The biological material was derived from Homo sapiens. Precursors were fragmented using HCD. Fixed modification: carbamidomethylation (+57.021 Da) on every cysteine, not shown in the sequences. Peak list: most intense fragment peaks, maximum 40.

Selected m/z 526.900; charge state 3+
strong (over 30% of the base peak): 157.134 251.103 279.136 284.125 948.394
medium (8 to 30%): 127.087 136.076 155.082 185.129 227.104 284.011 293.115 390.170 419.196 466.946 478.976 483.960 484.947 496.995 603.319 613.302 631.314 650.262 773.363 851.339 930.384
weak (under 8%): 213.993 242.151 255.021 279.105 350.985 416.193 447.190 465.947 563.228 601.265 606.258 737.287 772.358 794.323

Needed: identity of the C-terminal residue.
Y, that is, tyrosine.

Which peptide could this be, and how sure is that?
#1 ALGPEYPGGSSM[+15.9949]HPY (0.90)

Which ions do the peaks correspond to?
157.134 a2+
948.394 y9+
284.125 int GPE
279.136 y2+
136.076 immonium Y
185.129 b2+
155.082 int GP
631.314 b6+
650.262 y5+
293.115 int EY
930.384 y9-H2O+
603.319 a6+
227.104 int PE
127.087 int GP-CO
851.339 y8+
613.302 b6-H2O+
390.170 int PEY
794.323 y7+
447.190 int GPEY
563.228 y4+
242.151 b3+
737.287 y6+
601.265 int PEYPGG
416.193 y3+